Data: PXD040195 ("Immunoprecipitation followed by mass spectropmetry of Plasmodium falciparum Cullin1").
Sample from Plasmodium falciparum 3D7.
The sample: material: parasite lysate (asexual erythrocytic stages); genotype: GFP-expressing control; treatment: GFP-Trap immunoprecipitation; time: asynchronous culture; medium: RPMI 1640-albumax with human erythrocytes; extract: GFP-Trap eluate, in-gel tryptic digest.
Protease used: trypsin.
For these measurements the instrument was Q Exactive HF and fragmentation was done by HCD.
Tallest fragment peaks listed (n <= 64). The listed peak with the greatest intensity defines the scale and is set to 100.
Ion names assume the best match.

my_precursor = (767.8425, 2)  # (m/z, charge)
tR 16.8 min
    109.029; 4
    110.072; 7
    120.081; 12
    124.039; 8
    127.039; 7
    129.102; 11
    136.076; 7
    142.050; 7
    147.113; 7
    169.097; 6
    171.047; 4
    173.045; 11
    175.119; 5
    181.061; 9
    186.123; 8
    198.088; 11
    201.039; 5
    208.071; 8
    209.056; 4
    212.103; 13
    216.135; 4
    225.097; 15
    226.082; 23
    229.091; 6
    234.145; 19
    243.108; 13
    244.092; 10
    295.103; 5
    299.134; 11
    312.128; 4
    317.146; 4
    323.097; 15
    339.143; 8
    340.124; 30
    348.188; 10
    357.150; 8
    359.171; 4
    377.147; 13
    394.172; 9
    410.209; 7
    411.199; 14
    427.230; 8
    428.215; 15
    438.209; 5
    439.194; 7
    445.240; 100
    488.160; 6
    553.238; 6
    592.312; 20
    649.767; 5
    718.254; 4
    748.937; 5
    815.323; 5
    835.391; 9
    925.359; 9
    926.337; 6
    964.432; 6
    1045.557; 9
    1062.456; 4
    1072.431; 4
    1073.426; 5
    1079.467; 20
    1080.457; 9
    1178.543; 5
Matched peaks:
ion	m/z
y1+	147.113
y2+	234.145
y3+	348.188
y4+	445.240
y5+	592.312
y7+	835.391
y8+	964.432
y9+	1079.467
y10+	1178.543
b2+	243.108
b3+	357.150
y1-H2O+	129.102
y2-H2O+	216.135
y4-H2O+	427.230
y4-NH3+	428.215
y9-NH3+	1062.456
b2-H2O+	225.097
b2-NH3+	226.082
b3-H2O+	339.143
b3-NH3+	340.124
b4-H2O+	438.209
b4-NH3+	439.194
b5-H2O+	553.238
b8-H2O+	925.359
b8-NH3+	926.337
b9-H2O+	1072.431
b9-NH3+	1073.426
internal PN	212.103
internal NN	229.091
internal EN	244.092
internal PNS	299.134
internal FPN	359.171
internal DENE	488.160
imm F	120.081
Assignment: QNNVDENEFPNSK
Assignment confidence: confident, 99%
Chemical formula: C63H95N19O26 | Calculated monoisotopic mass: 1533.6696 Da | Mass error: +0.6 ppm | Intensity explained: 67% | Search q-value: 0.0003 | Species: Plasmodium falciparum